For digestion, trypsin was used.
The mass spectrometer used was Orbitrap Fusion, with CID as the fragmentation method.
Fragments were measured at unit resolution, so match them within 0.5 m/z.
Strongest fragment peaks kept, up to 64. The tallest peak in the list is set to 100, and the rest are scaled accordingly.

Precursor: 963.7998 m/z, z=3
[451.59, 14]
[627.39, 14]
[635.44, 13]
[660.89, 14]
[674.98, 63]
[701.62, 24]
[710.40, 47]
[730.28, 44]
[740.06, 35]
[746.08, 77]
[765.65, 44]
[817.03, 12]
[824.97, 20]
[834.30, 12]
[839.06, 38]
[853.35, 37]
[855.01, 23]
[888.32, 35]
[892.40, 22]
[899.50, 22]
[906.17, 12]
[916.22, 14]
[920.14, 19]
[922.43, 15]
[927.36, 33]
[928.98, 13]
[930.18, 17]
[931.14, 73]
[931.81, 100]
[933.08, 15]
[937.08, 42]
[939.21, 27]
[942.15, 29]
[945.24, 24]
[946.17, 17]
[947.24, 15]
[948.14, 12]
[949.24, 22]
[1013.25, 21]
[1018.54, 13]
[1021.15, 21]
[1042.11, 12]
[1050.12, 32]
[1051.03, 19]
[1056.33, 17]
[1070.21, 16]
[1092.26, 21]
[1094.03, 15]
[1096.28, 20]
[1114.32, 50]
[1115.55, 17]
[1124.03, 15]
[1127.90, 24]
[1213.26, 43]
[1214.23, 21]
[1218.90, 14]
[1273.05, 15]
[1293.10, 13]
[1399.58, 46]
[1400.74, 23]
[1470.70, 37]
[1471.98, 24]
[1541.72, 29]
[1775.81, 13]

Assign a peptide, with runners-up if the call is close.
[TMT6plex]-DAPNLIC[Carbamidomethyl]TPHAAWYSEQASIEMR - 99%

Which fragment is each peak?
b10++ 674.98, b11++ 710.40, b5 740.06, b12++ 746.08, y7 834.30, b13++ 839.06, b6 853.35, y15++ 888.32, b14++ 920.14, y16++ 939.21, y8-H2O 945.24, y8-H2O isotope 946.17, b7 1013.25, y9 1050.12, y9 isotope 1051.03, b17++ 1092.26, b8-H2O 1096.28, b8 1114.32, b18++ 1127.90, y10 1213.26, y10 isotope 1214.23, b20-H2O++ 1218.90, y22++ 1273.05, y11 1399.58, y11 isotope 1400.74, y12 1470.70, y13 1541.72, y15 1775.81

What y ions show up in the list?
y7, y9, y10, y11, y12, y13, y15, y16 and y22.

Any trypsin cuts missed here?
Zero.